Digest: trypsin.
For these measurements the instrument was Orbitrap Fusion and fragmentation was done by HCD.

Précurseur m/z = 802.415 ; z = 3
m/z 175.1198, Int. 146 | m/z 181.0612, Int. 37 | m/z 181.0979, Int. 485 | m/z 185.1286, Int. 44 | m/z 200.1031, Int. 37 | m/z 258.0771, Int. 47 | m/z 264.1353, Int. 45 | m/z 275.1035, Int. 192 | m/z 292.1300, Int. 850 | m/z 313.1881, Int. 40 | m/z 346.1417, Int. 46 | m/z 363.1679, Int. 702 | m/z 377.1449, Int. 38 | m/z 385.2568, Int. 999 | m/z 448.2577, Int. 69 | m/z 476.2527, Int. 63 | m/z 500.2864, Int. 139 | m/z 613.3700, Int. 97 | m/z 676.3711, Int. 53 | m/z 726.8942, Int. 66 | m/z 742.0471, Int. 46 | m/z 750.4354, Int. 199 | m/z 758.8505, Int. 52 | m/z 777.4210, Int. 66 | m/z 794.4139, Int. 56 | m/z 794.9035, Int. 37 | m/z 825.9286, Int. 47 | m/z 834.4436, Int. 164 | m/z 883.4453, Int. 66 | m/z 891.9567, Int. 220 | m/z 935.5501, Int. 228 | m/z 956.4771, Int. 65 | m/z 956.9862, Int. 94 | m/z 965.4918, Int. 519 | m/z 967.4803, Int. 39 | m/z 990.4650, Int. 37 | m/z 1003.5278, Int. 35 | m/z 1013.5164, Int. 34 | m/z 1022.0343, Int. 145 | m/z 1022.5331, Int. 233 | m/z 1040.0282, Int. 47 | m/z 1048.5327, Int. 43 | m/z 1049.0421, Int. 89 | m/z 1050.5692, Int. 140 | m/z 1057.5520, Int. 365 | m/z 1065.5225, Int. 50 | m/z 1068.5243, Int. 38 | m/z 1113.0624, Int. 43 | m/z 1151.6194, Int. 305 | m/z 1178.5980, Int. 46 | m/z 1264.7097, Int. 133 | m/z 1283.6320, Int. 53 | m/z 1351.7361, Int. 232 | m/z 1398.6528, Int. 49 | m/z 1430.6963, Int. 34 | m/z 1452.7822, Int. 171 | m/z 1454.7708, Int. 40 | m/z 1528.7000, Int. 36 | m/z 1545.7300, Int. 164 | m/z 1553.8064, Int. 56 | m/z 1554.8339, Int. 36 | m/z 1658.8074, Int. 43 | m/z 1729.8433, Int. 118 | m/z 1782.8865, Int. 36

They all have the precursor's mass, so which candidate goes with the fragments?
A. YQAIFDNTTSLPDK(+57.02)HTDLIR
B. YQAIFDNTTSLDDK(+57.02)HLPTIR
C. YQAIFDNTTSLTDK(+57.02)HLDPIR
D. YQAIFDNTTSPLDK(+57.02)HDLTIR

YQAIFDNTTSLTDK(+57.02)HLDPIR, candidate C. How many b and y ions match? 18 for A, 18 for B, 23 for C and 17 for D.

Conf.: very likely, 85%
Matched peaks: y(1) = 175.1198; y(3) = 385.2568; y(4) = 500.2864; y(5) = 613.3700; y(6) = 750.4354; y(7) = 935.5501; y(8) = 1050.5692; y(9) = 1151.6194; y(10) = 1264.7097; y(11) = 1351.7361; y(11)^2 = 676.3711; y(12) = 1452.7822; y(12)^2 = 726.8942; y(13)^2 = 777.4210; y(14)^2 = 834.4436; y(15) = 1782.8865; y(15)^2 = 891.9567; y(16)^2 = 965.4918; y(17)^2 = 1022.0343; y(18)^2 = 1057.5520; b(2) = 292.1300; b(3) = 363.1679; b(4) = 476.2527; y(14)-17^2 = 825.9286; y(15)-17^2 = 883.4453; y(16)-18^2 = 956.4771; y(16)-17^2 = 956.9862; y(17)-17^2 = 1013.5164; y(18)-17^2 = 1049.0421; y(19)-17^2 = 1113.0624; b(2)-17 = 275.1035; b(3)-17 = 346.1417; a(2) = 264.1353; a(4) = 448.2577; int(AI) = 185.1286; int(QA) = 200.1031; int(QAI) = 313.1881; int(FDN) = 377.1449; y(17)^2 M+1 = 1022.5331